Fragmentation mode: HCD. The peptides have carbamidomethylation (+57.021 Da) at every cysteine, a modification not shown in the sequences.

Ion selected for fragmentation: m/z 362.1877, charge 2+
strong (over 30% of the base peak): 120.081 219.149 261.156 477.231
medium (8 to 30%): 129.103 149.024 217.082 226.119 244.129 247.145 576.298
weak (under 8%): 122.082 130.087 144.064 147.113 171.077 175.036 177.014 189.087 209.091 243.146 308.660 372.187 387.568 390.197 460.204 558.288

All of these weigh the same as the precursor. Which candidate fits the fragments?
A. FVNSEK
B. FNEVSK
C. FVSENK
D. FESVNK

Best fit: C

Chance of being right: 0.99
Explained peaks:
| m/z | ion |
|---|---|
| 147.113 | y1 |
| 261.156 | y2 |
| 390.197 | y3 |
| 477.231 | y4 |
| 576.298 | y5 |
| 247.145 | b2 |
| 129.103 | y1-H2O |
| 130.087 | y1-NH3 |
| 243.146 | y2-H2O |
| 244.129 | y2-NH3 |
| 372.187 | y3-H2O |
| 460.204 | y4-NH3 |
| 558.288 | y5-H2O |
| 219.149 | a2 |
| 189.087 | SE-CO internal |
| 217.082 | SE internal |
| 120.081 | imm F |